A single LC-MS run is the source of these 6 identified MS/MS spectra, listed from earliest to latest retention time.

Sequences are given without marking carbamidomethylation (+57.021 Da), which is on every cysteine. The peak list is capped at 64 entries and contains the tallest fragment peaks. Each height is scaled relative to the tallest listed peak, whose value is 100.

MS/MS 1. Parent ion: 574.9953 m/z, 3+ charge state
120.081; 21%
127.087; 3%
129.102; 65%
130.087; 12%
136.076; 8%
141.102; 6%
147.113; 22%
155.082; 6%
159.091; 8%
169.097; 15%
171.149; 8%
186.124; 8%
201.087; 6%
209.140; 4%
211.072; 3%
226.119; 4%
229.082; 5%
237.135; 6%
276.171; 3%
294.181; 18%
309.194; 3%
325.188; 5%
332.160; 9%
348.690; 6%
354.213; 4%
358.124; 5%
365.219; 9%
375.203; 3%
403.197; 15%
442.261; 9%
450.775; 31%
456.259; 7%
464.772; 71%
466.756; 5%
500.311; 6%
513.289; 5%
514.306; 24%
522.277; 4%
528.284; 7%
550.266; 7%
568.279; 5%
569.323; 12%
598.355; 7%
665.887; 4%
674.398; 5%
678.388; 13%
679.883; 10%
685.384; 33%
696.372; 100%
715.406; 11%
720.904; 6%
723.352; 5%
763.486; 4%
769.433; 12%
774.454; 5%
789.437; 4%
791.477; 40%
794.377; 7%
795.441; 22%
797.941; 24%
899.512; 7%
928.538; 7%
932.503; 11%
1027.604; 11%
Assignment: KGPAPLNLHVPAYAFK (0.99)
Molecular formula: C83H127N21O19 | Protein match: Cytochrome b-c1 complex subunit Rieske, mitochondrial (WBGene00104131, A0A2A6BY17) | Residues: 252-267 | Precursor neutral mass: 1721.964 Da | Stretches of unproven order: P5-N7, P11-A12
Marked peaks:
120.081; 21% <immonium F>
127.087; 3% <internal GP-CO>
129.102; 65% <y1-H2O>
130.087; 12% <y1-NH3>
136.076; 8% <immonium Y>
141.102; 6% <?>
147.113; 22% <y1>
155.082; 6% <internal GP>
159.091; 8% <?>
169.097; 15% <b2-NH3>
171.149; 8% <?>
186.124; 8% <b2>
201.087; 6% <?>
209.140; 4% <internal HV-CO>
211.072; 3% <?>
226.119; 4% <internal GPA>
229.082; 5% <?>
237.135; 6% <internal HV>
276.171; 3% <y2-H2O>
294.181; 18% <y2>
309.194; 3% <?>
325.188; 5% <internal PLN>
332.160; 9% <internal PAY>
348.690; 6% <y6^2+>
354.213; 4% <b4>
358.124; 5% <?>
365.219; 9% <y3>
375.203; 3% <?>
403.197; 15% <internal PAYA>
442.261; 9% <?>
450.775; 31% <?>
456.259; 7% <b9-NH3^2+>
464.772; 71% <b9^2+>
466.756; 5% <y8^2+>
500.311; 6% <?>
513.289; 5% <y14^3+>
514.306; 24% <b10^2+>
522.277; 4% <?>
528.284; 7% <y4>
550.266; 7% <internal PAYAF>
568.279; 5% <?>
569.323; 12% <p-NH3^3+>
598.355; 7% <b12^2+>
665.887; 4% <?>
674.398; 5% <internal PLNLHV>
678.388; 13% <b7>
679.883; 10% <b13^2+>
685.384; 33% <y12^2+>
696.372; 100% <y6>
715.406; 11% <b14^2+>
720.904; 6% <y13^2+>
723.352; 5% <?>
763.486; 4% <a8>
769.433; 12% <y14^2+>
774.454; 5% <b8-NH3>
789.437; 4% <?>
791.477; 40% <b8>
794.377; 7% <?>
795.441; 22% <y7>
797.941; 24% <y15^2+>
899.512; 7% <?>
928.538; 7% <b9>
932.503; 11% <y8>
1027.604; 11% <b10>

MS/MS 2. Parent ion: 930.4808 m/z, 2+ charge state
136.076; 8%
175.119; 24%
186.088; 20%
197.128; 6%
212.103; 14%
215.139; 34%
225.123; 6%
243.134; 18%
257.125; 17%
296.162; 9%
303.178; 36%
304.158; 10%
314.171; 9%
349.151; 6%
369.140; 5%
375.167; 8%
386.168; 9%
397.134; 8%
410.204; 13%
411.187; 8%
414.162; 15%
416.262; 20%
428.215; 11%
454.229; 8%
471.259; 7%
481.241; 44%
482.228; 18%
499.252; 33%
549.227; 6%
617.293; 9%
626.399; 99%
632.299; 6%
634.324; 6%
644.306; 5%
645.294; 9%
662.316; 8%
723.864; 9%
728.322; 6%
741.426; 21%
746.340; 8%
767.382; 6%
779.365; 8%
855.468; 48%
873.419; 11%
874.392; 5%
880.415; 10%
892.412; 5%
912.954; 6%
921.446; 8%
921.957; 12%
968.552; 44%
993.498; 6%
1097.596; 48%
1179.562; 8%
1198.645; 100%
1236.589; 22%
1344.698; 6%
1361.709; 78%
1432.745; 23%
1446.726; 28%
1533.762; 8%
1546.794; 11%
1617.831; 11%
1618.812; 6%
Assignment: EIANAYTELNDPIIQR (0.99)
Molecular formula: C81H130N22O28 | Protein match: Lysine--tRNA ligase (WBGene00106999, A0A2A6B4U5) | Residues: 459-474 | Precursor neutral mass: 1858.947 Da | Stretches of unproven order: E1-I2, P12-I13
Marked peaks:
136.076; 8% <immonium Y>
175.119; 24% <y1>
186.088; 20% <internal AN>
197.128; 6% <?>
212.103; 14% <?>
215.139; 34% <a2>
225.123; 6% <b2-H2O>
243.134; 18% <b2>
257.125; 17% <internal ANA>
296.162; 9% <b3-H2O>
303.178; 36% <y2>
304.158; 10% <?>
314.171; 9% <b3>
349.151; 6% <internal NAY>
369.140; 5% <?>
375.167; 8% <?>
386.168; 9% <?>
397.134; 8% <?>
410.204; 13% <b4-H2O>
411.187; 8% <b4-NH3>
414.162; 15% <?>
416.262; 20% <y3>
428.215; 11% <b4>
454.229; 8% <?>
471.259; 7% <a5>
481.241; 44% <b5-H2O>
482.228; 18% <b5-NH3>
499.252; 33% <b5>
549.227; 6% <?>
617.293; 9% <?>
626.399; 99% <y5>
632.299; 6% <?>
634.324; 6% <a6>
644.306; 5% <b6-H2O>
645.294; 9% <b6-NH3>
662.316; 8% <b6>
723.864; 9% <?>
728.322; 6% <?>
741.426; 21% <y6>
746.340; 8% <b7-NH3>
767.382; 6% <?>
779.365; 8% <?>
855.468; 48% <y7>
873.419; 11% <?>
874.392; 5% <b8-H2O>
880.415; 10% <?>
892.412; 5% <b8>
912.954; 6% <?>
921.446; 8% <?>
921.957; 12% <?>
968.552; 44% <y8>
993.498; 6% <?>
1097.596; 48% <y9>
1179.562; 8% <?>
1198.645; 100% <y10>
1236.589; 22% <?>
1344.698; 6% <?>
1361.709; 78% <y11>
1432.745; 23% <y12>
1446.726; 28% <?>
1533.762; 8% <?>
1546.794; 11% <y13>
1617.831; 11% <y14>
1618.812; 6% <?>

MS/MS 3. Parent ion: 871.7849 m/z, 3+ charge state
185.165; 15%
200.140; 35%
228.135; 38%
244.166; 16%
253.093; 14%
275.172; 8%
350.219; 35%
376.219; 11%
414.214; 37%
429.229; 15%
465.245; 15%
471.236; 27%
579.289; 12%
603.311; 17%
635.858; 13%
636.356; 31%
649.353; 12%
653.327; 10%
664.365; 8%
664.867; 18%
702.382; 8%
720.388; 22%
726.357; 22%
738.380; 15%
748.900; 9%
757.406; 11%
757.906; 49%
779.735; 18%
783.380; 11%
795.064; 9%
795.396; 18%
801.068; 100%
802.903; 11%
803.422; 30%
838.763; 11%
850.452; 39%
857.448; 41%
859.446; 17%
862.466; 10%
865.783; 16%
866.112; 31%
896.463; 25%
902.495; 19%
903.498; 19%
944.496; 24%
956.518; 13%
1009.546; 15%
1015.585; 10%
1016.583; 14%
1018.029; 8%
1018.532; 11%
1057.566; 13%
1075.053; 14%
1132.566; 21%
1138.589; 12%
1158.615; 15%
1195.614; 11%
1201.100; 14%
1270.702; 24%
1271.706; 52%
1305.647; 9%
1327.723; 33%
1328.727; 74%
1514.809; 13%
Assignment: VIHDNFGIIEGLM(+15.99)TTVHATTATQK (0.99)
Molecular formula: C114H185N31O37S | Protein match: Glyceraldehyde-3-phosphate dehydrogenase (WBGene00102337, A0A2A6CVU0) | Residues: 169-192 | Precursor neutral mass: 2612.333 Da | Stretches of unproven order: T19-A21, Q23-K24
Marked peaks:
185.165; 15% <a2>
200.140; 35% <?>
228.135; 38% <?>
244.166; 16% <?>
253.093; 14% <internal HD>
275.172; 8% <y2>
350.219; 35% <b3>
376.219; 11% <y3>
414.214; 37% <?>
429.229; 15% <y8^2+>
465.245; 15% <b4>
471.236; 27% <?>
579.289; 12% <b5>
603.311; 17% <?>
635.858; 13% <?>
636.356; 31% <?>
649.353; 12% <y6>
653.327; 10% <y12^2+>
664.365; 8% <?>
664.867; 18% <?>
702.382; 8% <y7-H2O>
720.388; 22% <y7>
726.357; 22% <b6>
738.380; 15% <y14^2+>
748.900; 9% <?>
757.406; 11% <?>
757.906; 49% <?>
779.735; 18% <?>
783.380; 11% <b7>
795.064; 9% <?>
795.396; 18% <?>
801.068; 100% <y22^3+>
802.903; 11% <y15^2+>
803.422; 30% <?>
838.763; 11% <y23^3+>
850.452; 39% <p-CH4SO^3+>
857.448; 41% <y8>
859.446; 17% <y16^2+>
862.466; 10% <?>
865.783; 16% <p-H2O^3+>
866.112; 31% <p-NH3^3+>
896.463; 25% <b8>
902.495; 19% <?>
903.498; 19% <?>
944.496; 24% <y18^2+>
956.518; 13% <y9>
1009.546; 15% <b9>
1015.585; 10% <?>
1016.583; 14% <?>
1018.029; 8% <y19^2+>
1018.532; 11% <y19^2+ iso1>
1057.566; 13% <y10>
1075.053; 14% <y20^2+>
1132.566; 21% <y21^2+>
1138.589; 12% <b10>
1158.615; 15% <y11>
1195.614; 11% <b11>
1201.100; 14% <y22^2+>
1270.702; 24% <?>
1271.706; 52% <?>
1305.647; 9% <y12>
1327.723; 33% <?>
1328.727; 74% <?>
1514.809; 13% <?>

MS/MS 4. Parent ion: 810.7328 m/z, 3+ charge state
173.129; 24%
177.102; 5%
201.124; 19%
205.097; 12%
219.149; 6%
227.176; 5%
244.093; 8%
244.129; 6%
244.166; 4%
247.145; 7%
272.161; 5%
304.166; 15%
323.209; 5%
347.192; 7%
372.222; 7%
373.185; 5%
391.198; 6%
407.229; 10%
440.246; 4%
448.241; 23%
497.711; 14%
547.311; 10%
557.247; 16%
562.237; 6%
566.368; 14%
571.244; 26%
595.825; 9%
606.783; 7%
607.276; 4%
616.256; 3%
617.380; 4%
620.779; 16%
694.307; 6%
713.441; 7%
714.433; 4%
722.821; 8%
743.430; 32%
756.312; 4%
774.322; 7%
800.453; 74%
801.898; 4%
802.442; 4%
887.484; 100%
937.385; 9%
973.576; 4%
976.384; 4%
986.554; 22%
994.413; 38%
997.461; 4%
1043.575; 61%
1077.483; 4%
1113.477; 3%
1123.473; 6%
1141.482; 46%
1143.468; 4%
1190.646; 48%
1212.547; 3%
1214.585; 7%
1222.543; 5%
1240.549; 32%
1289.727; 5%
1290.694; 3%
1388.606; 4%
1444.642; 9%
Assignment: DQDKESAYGFVFGVSGPVVTAEK (0.99)
Molecular formula: C109H164N26O37 | Protein match: H(+)-transporting two-sector ATPase (WBGene00113083, A0A2A6B2L3) | Residues: 7-29 | Precursor neutral mass: 2429.177 Da | Stretches of unproven order: D1-Q2, D3-E5, S6-A7, P17-V18, A21-K23
Marked peaks:
173.129; 24% <internal VT-CO>
177.102; 5% <internal GF-CO>
201.124; 19% <internal VT>
205.097; 12% <internal GF>
219.149; 6% <internal FV-CO>
227.176; 5% <?>
244.093; 8% <b2>
244.129; 6% <internal DK>
244.166; 4% <?>
247.145; 7% <internal FV>
272.161; 5% <internal VTA>
304.166; 15% <internal GFV>
323.209; 5% <?>
347.192; 7% <y3>
372.222; 7% <y7^2+>
373.185; 5% <?>
391.198; 6% <internal FGVS>
407.229; 10% <?>
440.246; 4% <?>
448.241; 23% <y4>
497.711; 14% <b9^2+>
547.311; 10% <y5>
557.247; 16% <?>
562.237; 6% <b10-H2O^2+>
566.368; 14% <?>
571.244; 26% <b10^2+>
595.825; 9% <y12^2+>
606.783; 7% <?>
607.276; 4% <?>
616.256; 3% <b5>
617.380; 4% <?>
620.779; 16% <b11^2+>
694.307; 6% <b12^2+>
713.441; 7% <?>
714.433; 4% <?>
722.821; 8% <b13^2+>
743.430; 32% <y7>
756.312; 4% <b7-H2O>
774.322; 7% <b7>
800.453; 74% <y8>
801.898; 4% <?>
802.442; 4% <?>
887.484; 100% <y9>
937.385; 9% <b8>
973.576; 4% <?>
976.384; 4% <?>
986.554; 22% <y10>
994.413; 38% <b9>
997.461; 4% <?>
1043.575; 61% <y11>
1077.483; 4% <?>
1113.477; 3% <?>
1123.473; 6% <b10-H2O>
1141.482; 46% <b10>
1143.468; 4% <?>
1190.646; 48% <y12>
1212.547; 3% <a11>
1214.585; 7% <?>
1222.543; 5% <b11-H2O>
1240.549; 32% <b11>
1289.727; 5% <?>
1290.694; 3% <?>
1388.606; 4% <?>
1444.642; 9% <b13>

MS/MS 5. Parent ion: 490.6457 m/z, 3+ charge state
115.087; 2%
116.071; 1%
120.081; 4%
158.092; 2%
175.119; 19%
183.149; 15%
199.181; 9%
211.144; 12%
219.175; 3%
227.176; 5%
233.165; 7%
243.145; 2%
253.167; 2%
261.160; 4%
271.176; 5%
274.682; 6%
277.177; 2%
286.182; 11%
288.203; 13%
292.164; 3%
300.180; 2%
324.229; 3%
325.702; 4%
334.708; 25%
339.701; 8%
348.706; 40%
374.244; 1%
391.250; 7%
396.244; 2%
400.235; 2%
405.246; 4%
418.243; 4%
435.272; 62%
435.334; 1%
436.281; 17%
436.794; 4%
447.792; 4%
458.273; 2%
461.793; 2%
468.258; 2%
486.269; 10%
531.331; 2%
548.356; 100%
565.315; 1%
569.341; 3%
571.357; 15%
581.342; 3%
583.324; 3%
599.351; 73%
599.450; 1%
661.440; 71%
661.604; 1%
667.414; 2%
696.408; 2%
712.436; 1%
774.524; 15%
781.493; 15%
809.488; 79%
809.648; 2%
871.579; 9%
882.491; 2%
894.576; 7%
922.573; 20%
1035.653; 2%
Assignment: LRESLPLILFLR (0.99)
Molecular formula: C70H120N18O16 | Protein match: Small ribosomal subunit protein eS4 (WBGene00272273, A0A2A6B4I6) | Residues: 38-49 | Precursor neutral mass: 1468.915 Da | Stretches of unproven order: L1-S4
Marked peaks:
115.087; 2% <?>
116.071; 1% <?>
120.081; 4% <immonium F>
158.092; 2% <y1-NH3>
175.119; 19% <y1>
183.149; 15% <internal LP-CO>
199.181; 9% <internal LI-CO>
211.144; 12% <internal LP>
219.175; 3% <?>
227.176; 5% <internal LI>
233.165; 7% <internal LF-CO>
243.145; 2% <?>
253.167; 2% <b2-NH3>
261.160; 4% <internal LF>
271.176; 5% <y2-NH3>
274.682; 6% <y4^2+>
277.177; 2% <?>
286.182; 11% <?>
288.203; 13% <y2>
292.164; 3% <?>
300.180; 2% <b5^2+>
324.229; 3% <internal LPL>
325.702; 4% <?>
334.708; 25% <?>
339.701; 8% <b6-H2O^2+>
348.706; 40% <b6^2+>
374.244; 1% <internal ILF>
391.250; 7% <?>
396.244; 2% <b7-H2O^2+>
400.235; 2% <?>
405.246; 4% <b7^2+>
418.243; 4% <y3-NH3>
435.272; 62% <y3>
435.334; 1% <?>
436.281; 17% <?>
436.794; 4% <?>
447.792; 4% <?>
458.273; 2% <a4>
461.793; 2% <b8^2+>
468.258; 2% <b4-H2O>
486.269; 10% <b4>
531.331; 2% <y4-NH3>
548.356; 100% <y4>
565.315; 1% <?>
569.341; 3% <?>
571.357; 15% <a5>
581.342; 3% <b5-H2O>
583.324; 3% <?>
599.351; 73% <b5>
599.450; 1% <?>
661.440; 71% <y5>
661.604; 1% <?>
667.414; 2% <?>
696.408; 2% <b6>
712.436; 1% <?>
774.524; 15% <y6>
781.493; 15% <a7>
809.488; 79% <b7>
809.648; 2% <?>
871.579; 9% <y7>
882.491; 2% <?>
894.576; 7% <a8>
922.573; 20% <b8>
1035.653; 2% <b9>

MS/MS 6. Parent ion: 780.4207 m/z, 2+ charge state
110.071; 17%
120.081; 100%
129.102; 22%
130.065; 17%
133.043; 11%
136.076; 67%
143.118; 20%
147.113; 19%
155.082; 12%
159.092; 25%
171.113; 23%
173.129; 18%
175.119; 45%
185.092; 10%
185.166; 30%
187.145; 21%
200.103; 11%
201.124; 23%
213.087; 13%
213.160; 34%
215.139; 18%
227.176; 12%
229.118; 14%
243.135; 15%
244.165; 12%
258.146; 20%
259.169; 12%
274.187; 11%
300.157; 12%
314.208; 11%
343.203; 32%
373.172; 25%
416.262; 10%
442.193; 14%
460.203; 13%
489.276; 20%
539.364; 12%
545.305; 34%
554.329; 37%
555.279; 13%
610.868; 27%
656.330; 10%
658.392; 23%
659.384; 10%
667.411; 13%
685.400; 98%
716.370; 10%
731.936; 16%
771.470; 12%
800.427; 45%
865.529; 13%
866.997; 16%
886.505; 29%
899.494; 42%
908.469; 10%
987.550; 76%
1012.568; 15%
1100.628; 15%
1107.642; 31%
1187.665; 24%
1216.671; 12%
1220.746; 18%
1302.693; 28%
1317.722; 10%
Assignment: SGIDSLTDLIEQLR (0.99)
Molecular formula: C66H114N18O25 | Protein match: Myo-1 (WBGene00117765, A0A2A6B5H4) | Residues: 1435-1448 | Precursor neutral mass: 1558.827 Da | Stretches of unproven order: S1-I3, Q12-L13
Marked peaks:
110.071; 17% <?>
120.081; 100% <?>
129.102; 22% <?>
130.065; 17% <?>
133.043; 11% <?>
136.076; 67% <?>
143.118; 20% <?>
147.113; 19% <?>
155.082; 12% <?>
159.092; 25% <?>
171.113; 23% <?>
173.129; 18% <?>
175.119; 45% <y1>
185.092; 10% <?>
185.166; 30% <?>
187.145; 21% <?>
200.103; 11% <?>
201.124; 23% <?>
213.087; 13% <?>
213.160; 34% <?>
215.139; 18% <?>
227.176; 12% <?>
229.118; 14% <?>
243.135; 15% <?>
244.165; 12% <?>
258.146; 20% <b3>
259.169; 12% <?>
274.187; 11% <?>
300.157; 12% <?>
314.208; 11% <?>
343.203; 32% <?>
373.172; 25% <b4>
416.262; 10% <y3>
442.193; 14% <b5-H2O>
460.203; 13% <b5>
489.276; 20% <?>
539.364; 12% <?>
545.305; 34% <y4>
554.329; 37% <?>
555.279; 13% <b6-H2O>
610.868; 27% <?>
656.330; 10% <b7-H2O>
658.392; 23% <y5>
659.384; 10% <?>
667.411; 13% <?>
685.400; 98% <?>
716.370; 10% <?>
731.936; 16% <?>
771.470; 12% <y6>
800.427; 45% <?>
865.529; 13% <?>
866.997; 16% <?>
886.505; 29% <y7>
899.494; 42% <?>
908.469; 10% <?>
987.550; 76% <y8>
1012.568; 15% <?>
1100.628; 15% <y9>
1107.642; 31% <?>
1187.665; 24% <y10>
1216.671; 12% <?>
1220.746; 18% <?>
1302.693; 28% <y11>
1317.722; 10% <?>

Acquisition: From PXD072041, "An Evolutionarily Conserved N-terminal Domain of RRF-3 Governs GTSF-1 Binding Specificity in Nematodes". Organisms in this study: Caenorhabditis briggsae and Pristionchus pacificus. Experimental condition: material: whole animals (gravid adults); genotype: wild type; treatment: IgG control (rabbit IgG); time: adult; extract: immunoprecipitation. Digestion enzyme: trypsin. Setup: Q Exactive Plus, HCD.